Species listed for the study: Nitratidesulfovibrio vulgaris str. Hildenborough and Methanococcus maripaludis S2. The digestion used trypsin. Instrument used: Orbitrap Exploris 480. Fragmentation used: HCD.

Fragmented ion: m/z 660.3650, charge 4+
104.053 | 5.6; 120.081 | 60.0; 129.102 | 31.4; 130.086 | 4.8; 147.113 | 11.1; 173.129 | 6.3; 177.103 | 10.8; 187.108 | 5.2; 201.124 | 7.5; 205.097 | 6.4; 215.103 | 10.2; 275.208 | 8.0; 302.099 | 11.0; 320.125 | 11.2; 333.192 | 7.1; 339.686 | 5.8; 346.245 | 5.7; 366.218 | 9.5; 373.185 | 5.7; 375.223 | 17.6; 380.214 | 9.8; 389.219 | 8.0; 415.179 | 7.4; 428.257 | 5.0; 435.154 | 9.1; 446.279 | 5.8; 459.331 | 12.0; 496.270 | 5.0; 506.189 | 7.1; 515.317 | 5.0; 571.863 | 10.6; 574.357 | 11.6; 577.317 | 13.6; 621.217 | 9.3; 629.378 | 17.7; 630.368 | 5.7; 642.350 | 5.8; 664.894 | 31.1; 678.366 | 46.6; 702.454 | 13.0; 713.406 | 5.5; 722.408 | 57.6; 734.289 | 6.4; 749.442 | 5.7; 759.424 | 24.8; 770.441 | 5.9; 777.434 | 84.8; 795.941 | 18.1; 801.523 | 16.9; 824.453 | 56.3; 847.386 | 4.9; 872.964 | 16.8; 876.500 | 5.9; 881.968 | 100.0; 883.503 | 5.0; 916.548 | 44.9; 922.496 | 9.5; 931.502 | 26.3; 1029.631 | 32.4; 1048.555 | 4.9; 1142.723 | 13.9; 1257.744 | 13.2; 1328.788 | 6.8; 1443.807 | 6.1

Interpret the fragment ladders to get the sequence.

In neutral form, the 4+ precursor at m/z 660.3650 has a mass of 2637.431 Da.

y series, C-terminal end first, starting from the mass of water plus a proton (19.018):
y1 147.113: +128.095 = K
y2 275.208: +128.095 = K
y3 346.245: +71.037 = A
y4 459.331: +113.086 = L/I
y5 574.357: +115.026 = D
y6 702.454: +128.097 = K
y7 801.523: +99.069 = V
y8 916.548: +115.025 = D
y9 1029.631: +113.083 = L/I
y10 1142.723: +113.092 = L/I
y11 1257.744: +115.021 = D
y12 1328.788: +71.044 = A
y13 1443.807: +115.019 = D
Intact peptide (MH+) less the final y ion: 1194.63 = a gap of unknown composition

Stepping through the b ions from the N-terminus, beginning from a proton (1.007):
b2 205.097: +204.090 = a mass that would fit F + G
b3 333.192: +128.095 = K
b4 446.279: +113.087 = L/I
b5 577.317: +131.038 = M
b6 678.366: +101.049 = T
b7 777.434: +99.068 = V
b8 876.500: +99.066 = V
b10 1048.555: +172.055 = a mass that would fit D + G

From b 1048.555, y 1443.807 and the neutral mass: 147.08 = F

These singly charged ions give only part of the sequence: [204.090]KLMTVV[172.055]FDADLLDVKDLAKK. Any L could be I.

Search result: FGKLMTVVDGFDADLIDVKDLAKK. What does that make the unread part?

204.090 = FG (calculated 204.090)
172.055 = DG (calculated 172.048)
The peptide's calculated mass is 2637.409 Da.

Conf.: 0.99
Ion assignments:
104.05 imm M
120.08 imm F
129.10 y1-H2O
130.09 y1-NH3
147.11 y1
173.13 int TV-CO
177.10 a2
187.11 int VD-CO
201.12 int TV
205.10 b2
215.10 int VD
275.21 y2
302.10 int DAD
320.13 int DGF
333.19 b3
339.69 b6++
346.25 y3
380.21 b7-H2O++
389.22 b7++
435.15 int DGFD
446.28 b4
459.33 y4
496.27 b9++
515.32 y9++
571.86 y10++
574.36 y5
577.32 b5
629.38 y11++
664.89 y12++
678.37 b6
702.45 y6
713.41 y13-H2O++
722.41 y13++
749.44 a7
759.42 b7-H2O
777.43 b7
795.94 y14++
801.52 y7
824.45 y15++
872.96 y16-H2O++
876.50 b8
881.97 y16++
916.55 y8
922.50 y17-H2O++
931.50 y17++
1029.63 y9
1048.56 b10
1142.72 y10
1257.74 y11
1328.79 y12
1443.81 y13